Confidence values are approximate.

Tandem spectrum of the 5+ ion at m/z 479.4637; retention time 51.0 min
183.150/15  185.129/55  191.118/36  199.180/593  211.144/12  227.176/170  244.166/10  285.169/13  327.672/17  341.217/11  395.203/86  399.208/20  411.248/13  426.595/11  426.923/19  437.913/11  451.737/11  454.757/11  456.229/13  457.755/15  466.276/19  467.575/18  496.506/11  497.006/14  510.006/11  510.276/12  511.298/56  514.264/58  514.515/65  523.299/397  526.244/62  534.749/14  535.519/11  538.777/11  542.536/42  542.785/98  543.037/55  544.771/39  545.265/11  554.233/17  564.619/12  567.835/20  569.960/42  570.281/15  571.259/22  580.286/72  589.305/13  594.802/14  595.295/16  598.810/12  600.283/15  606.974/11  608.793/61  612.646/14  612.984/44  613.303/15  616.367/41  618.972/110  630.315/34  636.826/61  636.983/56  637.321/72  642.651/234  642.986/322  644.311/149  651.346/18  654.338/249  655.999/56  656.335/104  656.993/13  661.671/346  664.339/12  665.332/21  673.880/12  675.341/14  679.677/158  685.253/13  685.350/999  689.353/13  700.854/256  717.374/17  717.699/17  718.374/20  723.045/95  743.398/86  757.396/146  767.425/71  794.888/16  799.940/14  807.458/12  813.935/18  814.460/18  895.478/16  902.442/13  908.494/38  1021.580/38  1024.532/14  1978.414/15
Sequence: LLIAFQNRERQEQLMGYRK
Certainty: 0.99
Modifications: none | Elemental formula: C105H173N33O29S | Theoretical neutral mass: 2392.2798 Da | Cleavages seen: 11 of 18 | Protein's organism: Homo sapiens | Order not fixed by the main ion series: N7-Q11, Y17-K19
Fragment assignments: 185.129 (IA internal); 199.180 (a_2); 227.176 (b_2); 285.169 (RQ internal); 327.672 (y_5++); 399.208 (QNR internal); 466.276 (y_3); 523.299 (y_4); 569.960 (y_13+++); 612.646 (y_14+++); 654.338 (y_5); 661.671 (y_15+++); 685.350 (y_16+++); 723.045 (y_17+++); 767.425 (y_6); 813.935 (b_13++); 895.478 (y_7); 1024.532 (y_8)

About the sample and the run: Sample organism: Homo sapiens. The sample: strain: U2OS; treatment: hydroxyurea; time: 2 h; extract: His10-SUMO-2 conjugate purification (denaturing). Proteins were subjected to digestion with trypsin. Fragmentation = HCD.